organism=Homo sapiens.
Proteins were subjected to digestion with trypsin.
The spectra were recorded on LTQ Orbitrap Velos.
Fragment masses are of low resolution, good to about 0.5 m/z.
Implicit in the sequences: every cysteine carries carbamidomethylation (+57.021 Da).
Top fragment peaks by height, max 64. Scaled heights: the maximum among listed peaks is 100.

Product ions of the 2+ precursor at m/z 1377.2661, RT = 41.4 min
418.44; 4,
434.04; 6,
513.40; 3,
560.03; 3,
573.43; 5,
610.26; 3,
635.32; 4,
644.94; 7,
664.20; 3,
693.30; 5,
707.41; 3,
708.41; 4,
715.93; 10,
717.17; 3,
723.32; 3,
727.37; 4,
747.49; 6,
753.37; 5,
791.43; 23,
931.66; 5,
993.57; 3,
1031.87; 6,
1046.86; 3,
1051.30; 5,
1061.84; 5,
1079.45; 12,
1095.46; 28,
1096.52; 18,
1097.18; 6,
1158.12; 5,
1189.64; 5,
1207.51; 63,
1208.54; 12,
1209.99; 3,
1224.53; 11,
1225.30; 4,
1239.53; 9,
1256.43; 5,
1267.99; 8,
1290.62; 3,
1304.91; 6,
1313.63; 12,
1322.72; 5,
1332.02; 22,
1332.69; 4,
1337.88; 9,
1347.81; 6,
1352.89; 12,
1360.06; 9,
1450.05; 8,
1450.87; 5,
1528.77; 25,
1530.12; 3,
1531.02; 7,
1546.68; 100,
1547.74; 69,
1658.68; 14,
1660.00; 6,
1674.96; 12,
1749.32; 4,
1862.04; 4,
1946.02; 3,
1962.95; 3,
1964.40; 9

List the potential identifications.
KLSYAEVCQKPPKEPSSVLVQPLR (confident)

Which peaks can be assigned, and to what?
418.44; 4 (?),
434.04; 6 (?),
513.40; 3 (y4),
560.03; 3 (?),
573.43; 5 (?),
610.26; 3 (?),
635.32; 4 (?),
644.94; 7 (?),
664.20; 3 (a6),
693.30; 5 (?),
707.41; 3 (y6-18),
708.41; 4 (y6-17),
715.93; 10 (?),
717.17; 3 (?),
723.32; 3 (?),
727.37; 4 (?),
747.49; 6 (?),
753.37; 5 (?),
791.43; 23 (b7),
931.66; 5 (?),
993.57; 3 (?),
1031.87; 6 (?),
1046.86; 3 (?),
1051.30; 5 (?),
1061.84; 5 (?),
1079.45; 12 (b9),
1095.46; 28 (y10),
1096.52; 18 (y10+i),
1097.18; 6 (?),
1158.12; 5 (?),
1189.64; 5 (b10-18),
1207.51; 63 (b10),
1208.54; 12 (b10+i),
1209.99; 3 (?),
1224.53; 11 (y11),
1225.30; 4 (?),
1239.53; 9 (?),
1256.43; 5 (?),
1267.99; 8 (?),
1290.62; 3 (?),
1304.91; 6 (?),
1313.63; 12 (y23^2),
1322.72; 5 (?),
1332.02; 22 (?),
1332.69; 4 (?),
1337.88; 9 (?),
1347.81; 6 (?),
1352.89; 12 (y12),
1360.06; 9 (?),
1450.05; 8 (y13),
1450.87; 5 (y13+i),
1528.77; 25 (y14-18),
1530.12; 3 (?),
1531.02; 7 (?),
1546.68; 100 (y14),
1547.74; 69 (y14+i),
1658.68; 14 (b14),
1660.00; 6 (?),
1674.96; 12 (y15),
1749.32; 4 (?),
1862.04; 4 (?),
1946.02; 3 (y17-17),
1962.95; 3 (y17),
1964.40; 9 (?)

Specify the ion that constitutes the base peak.
Peak at m/z 1546.68, assigned y14: the last 14 residues (PPKEPSSVLVQPLR), charge 1+.

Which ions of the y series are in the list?
y4, y10, y11, y12, y13, y14, y15, y17 and y23.